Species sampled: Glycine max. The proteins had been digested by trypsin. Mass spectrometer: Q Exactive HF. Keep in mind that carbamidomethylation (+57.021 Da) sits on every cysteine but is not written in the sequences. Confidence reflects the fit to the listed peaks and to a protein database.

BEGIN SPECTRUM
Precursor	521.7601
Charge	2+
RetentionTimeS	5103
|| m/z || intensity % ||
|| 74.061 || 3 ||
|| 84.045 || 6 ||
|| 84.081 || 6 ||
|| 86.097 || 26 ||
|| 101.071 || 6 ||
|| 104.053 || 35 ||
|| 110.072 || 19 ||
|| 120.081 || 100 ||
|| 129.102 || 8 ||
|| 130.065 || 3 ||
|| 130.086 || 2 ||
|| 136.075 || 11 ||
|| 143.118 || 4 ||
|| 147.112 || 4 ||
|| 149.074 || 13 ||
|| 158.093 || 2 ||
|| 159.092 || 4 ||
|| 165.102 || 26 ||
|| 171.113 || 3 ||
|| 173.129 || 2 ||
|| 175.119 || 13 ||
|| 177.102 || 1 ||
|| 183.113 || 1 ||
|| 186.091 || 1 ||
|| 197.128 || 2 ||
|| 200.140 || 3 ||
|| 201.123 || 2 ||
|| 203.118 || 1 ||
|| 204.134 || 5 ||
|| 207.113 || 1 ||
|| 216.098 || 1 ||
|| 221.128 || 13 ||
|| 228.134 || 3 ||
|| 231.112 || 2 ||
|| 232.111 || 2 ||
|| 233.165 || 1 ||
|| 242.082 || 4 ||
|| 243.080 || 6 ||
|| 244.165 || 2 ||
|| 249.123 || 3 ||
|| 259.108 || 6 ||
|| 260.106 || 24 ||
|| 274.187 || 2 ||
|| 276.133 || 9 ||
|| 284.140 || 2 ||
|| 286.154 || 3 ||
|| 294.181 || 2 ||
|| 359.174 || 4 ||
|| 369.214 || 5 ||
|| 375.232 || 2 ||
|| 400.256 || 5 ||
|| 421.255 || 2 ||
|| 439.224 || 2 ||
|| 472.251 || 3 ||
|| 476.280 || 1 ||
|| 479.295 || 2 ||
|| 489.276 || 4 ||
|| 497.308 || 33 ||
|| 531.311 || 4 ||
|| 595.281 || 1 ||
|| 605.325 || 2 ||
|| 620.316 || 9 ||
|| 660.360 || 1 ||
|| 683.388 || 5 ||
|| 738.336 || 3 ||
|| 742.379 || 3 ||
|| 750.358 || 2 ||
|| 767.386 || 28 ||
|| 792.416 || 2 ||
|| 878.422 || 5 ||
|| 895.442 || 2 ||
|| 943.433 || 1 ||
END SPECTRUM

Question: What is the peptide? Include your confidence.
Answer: FQFMNTVR (very high, 99%)

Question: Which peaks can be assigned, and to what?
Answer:
74.061  immonium T
84.045  immonium Q-NH3
101.071  immonium Q
104.053  immonium M
120.081  immonium F
158.093  y1-NH3+
173.129  internal TV-CO
175.119  y1+
183.113  internal TV-H2O
201.123  internal TV
216.098  internal NT
259.108  b2-NH3+
274.187  y2+
276.133  b2+
375.232  y3+
439.224  y7-H2O++
472.251  y4-NH3+
489.276  y4+
620.316  y5+
750.358  y6-NH3+
767.386  y6+
878.422  y7-NH3+
895.442  y7+

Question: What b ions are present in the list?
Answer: b2.

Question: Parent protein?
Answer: Outer envelope pore protein 24, chloroplastic (LOC100802815, I1M8E3), residues 71 to 78 (not unique: other genes encoding it, 2).

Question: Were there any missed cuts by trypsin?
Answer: Zero missed sites.